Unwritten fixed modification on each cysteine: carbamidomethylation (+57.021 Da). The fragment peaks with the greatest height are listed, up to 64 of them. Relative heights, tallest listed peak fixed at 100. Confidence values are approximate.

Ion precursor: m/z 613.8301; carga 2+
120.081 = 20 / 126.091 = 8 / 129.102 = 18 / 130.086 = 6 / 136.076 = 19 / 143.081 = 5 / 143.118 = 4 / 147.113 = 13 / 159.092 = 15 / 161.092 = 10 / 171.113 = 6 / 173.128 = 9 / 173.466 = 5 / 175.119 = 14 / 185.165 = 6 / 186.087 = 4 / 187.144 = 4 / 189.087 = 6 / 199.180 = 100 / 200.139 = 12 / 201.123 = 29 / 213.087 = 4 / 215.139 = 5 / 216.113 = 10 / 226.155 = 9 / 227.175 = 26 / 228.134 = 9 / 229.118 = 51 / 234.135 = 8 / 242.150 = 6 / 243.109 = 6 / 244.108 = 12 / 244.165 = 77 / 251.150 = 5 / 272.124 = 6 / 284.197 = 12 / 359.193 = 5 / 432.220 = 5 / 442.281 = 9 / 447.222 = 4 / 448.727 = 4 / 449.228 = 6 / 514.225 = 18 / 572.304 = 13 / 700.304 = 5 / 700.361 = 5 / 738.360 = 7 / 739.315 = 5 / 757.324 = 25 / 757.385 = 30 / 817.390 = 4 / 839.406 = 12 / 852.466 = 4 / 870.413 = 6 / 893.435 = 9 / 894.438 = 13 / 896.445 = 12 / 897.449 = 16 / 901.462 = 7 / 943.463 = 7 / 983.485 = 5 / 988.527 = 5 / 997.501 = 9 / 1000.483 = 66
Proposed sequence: LIGWGQGGVDPK
Confidence in the match: 99%
Mods: none
Theoretical neutral mass: 1225.6455 Da
Precursor mass error: +0.1 ppm
Matched intensity: 53%
Bonds covered: 8 of 11
Order taken from the database: G7-V9
Explained peaks:
129.102	y1-H2O
130.086	y1-NH3
143.118	IG-CO internal
147.113	y1
159.092	immonium W
171.113	IG internal
186.087	GQ internal
199.180	a2
213.087	DP internal
216.113	GW-CO internal
226.155	y2-H2O
227.175	b2
243.109	GQG internal
244.108	GW internal
244.165	y2
272.124	GVD internal
284.197	b3
359.193	y3
572.304	y6
700.361	y7
757.385	y8
943.463	y9
983.485	b10
1000.483	y10

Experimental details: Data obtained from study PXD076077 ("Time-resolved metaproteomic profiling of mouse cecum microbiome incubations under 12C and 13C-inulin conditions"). The digesting enzyme was trypsin. Fragment spectra were generated by HCD and measured on Orbitrap Fusion.